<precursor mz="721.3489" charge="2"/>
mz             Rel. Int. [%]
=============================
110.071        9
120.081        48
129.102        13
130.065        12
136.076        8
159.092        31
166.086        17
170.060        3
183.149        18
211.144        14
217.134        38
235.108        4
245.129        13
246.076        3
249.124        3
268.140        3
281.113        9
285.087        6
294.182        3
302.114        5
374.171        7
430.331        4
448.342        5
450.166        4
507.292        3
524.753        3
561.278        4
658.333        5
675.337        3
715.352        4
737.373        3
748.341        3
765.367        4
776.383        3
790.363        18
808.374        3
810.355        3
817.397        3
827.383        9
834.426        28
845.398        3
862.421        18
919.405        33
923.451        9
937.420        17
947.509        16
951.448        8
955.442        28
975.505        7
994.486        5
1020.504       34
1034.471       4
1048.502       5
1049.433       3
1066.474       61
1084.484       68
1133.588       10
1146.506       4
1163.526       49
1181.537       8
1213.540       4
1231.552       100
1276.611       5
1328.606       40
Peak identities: 166.086 = y(1); 281.113 = y(2); 827.383 = y(6); 955.442 = y(7); 1084.484 = y(8); 1231.552 = y(9); 1328.606 = y(10); 211.144 = b(2); 975.505 = b(8); 1276.611 = b(10); 810.355 = y(6)-NH3; 1066.474 = y(8)-H2O; 1213.540 = y(9)-H2O; 183.149 = a(2); 947.509 = a(8); 217.134 = internal-PF-CO; 245.129 = internal-PF; 302.114 = internal-WD; 374.171 = internal-PFE; 561.278 = internal-FEQR; 658.333 = internal-PFEQR; 715.352 = internal-PFEQRG; 120.081 = immonium F; 159.092 = immonium W
Assignment: LPFEQRGFWDF
Posterior probability: 99%
Other contenders: none
Calculated monoisotopic mass: 1440.6826 Da | Mass error: +0.4 ppm | Explained intensity: 60% | Bond coverage: 8 of 10 | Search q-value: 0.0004 | Source protein: Biglycan (BGN, P21810) | Protein's organism: Homo sapiens | Residues the ladder does not order: R6-F8

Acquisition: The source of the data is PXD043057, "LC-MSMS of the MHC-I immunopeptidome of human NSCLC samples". Sample: Homo sapiens. Conditions of this sample: material: lung tumor tissue; clinical group: non-small cell lung carcinoma; extract: MHC class I immunoprecipitation (W6/32), eluted peptides. Digestion protocol: none (no protease). MS used: orbitrap.